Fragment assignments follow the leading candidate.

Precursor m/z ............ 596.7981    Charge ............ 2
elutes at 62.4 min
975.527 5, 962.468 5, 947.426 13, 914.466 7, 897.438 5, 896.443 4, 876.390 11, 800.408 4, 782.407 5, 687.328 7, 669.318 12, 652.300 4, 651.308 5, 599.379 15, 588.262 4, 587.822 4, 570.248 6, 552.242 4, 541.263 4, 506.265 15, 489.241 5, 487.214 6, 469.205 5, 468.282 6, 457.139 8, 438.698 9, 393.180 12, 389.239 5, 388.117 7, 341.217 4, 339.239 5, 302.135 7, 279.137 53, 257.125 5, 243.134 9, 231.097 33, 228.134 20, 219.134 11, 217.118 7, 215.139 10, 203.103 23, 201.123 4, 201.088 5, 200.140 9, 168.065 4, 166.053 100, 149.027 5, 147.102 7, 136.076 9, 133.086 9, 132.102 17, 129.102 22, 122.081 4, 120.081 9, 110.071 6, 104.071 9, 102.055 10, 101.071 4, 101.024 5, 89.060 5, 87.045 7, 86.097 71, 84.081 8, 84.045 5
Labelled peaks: y1+ +M(ox) 166.053, y2+ +I 279.137, y3+ +N 393.180, y4+ +I 506.265, b2+ +TE 231.097, b3+ +A 302.135, b5+ +GQ 487.214, b6+ +T 588.262, b7+ +V 687.328, b8+ +I 800.408, b9+ +N 914.466, y2-CH4SO+ 215.139, y4-NH3+ 489.241, b5-H2O+ 469.205, b6-H2O+ 570.248, b7-H2O+ 669.318, b8-H2O+ 782.407, b9-H2O+ 896.443, b9-NH3+ 897.438, a2+ 203.103, int IN-CO 200.140, int EA 201.088, int TV 201.123, int IN 228.134, int AGQ 257.125, int INI 341.217, Imm-E-H2O 84.045, Imm-L/I 86.097, Imm-Q 101.071, Imm-E 102.055
Call: TEAGQTVINIM(ox)
Estimated confidence: confident
Could also be: -
Modifications: oxidation on M11; Elemental formula: C49H85N13O19S; Precursor error: +0.9 ppm; Explained intensity: 64%; Bond coverage: 8 of 10; Stretches of unproven order: T1-E2, G4-Q5

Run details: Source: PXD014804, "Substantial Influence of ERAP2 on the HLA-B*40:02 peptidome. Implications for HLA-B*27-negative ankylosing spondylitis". The sample material stems from Homo sapiens. The experiment did not involve protease digestion of the sample. Setup: Q Exactive, HCD.